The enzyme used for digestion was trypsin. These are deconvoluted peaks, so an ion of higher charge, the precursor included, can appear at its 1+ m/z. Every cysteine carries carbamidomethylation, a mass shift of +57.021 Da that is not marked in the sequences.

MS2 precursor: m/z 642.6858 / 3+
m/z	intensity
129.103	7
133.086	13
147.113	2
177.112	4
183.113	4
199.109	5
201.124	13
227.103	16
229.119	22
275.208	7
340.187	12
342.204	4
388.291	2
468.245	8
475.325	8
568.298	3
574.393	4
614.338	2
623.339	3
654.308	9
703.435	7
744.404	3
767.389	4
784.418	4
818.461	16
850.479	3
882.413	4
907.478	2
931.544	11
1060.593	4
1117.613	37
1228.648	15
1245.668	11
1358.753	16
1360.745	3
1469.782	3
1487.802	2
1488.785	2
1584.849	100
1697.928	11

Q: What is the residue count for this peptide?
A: A total of 17 residues.

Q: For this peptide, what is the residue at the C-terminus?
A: Lysine, i.e. K.

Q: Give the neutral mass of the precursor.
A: 1925.036 Da; that is (m/z − 1.00728) times 3.

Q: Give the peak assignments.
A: 129.103 -> y1-18, 147.113 -> y1, 199.109 -> int PE-28, 201.124 -> a2, 227.103 -> int PE, 229.119 -> b2, 275.208 -> y2, 340.187 -> int LPE, 342.204 -> b3, 388.291 -> y3, 468.245 -> int PELQ, 475.325 -> y4, 568.298 -> b5, 574.393 -> y5, 614.338 -> y11-18^2, 623.339 -> y11^2, 654.308 -> int PELQGE, 703.435 -> y6, 744.404 -> y13^2, 784.418 -> y14-17^2, 818.461 -> y7, 931.544 -> y8, 1060.593 -> y9, 1117.613 -> y10, 1228.648 -> y11-17, 1245.668 -> y11, 1358.753 -> y12, 1469.782 -> y13-18, 1487.802 -> y13, 1584.849 -> y14, 1697.928 -> y15

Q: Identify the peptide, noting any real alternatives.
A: LDLPELQGEIDEVSIKK - 99%

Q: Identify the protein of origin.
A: Inosine triphosphate pyrophosphatase (SFRICE_018209, A0A2H1W6E3, Spodoptera frugiperda), residues 36 to 52; number of other genes with the same peptide: 2.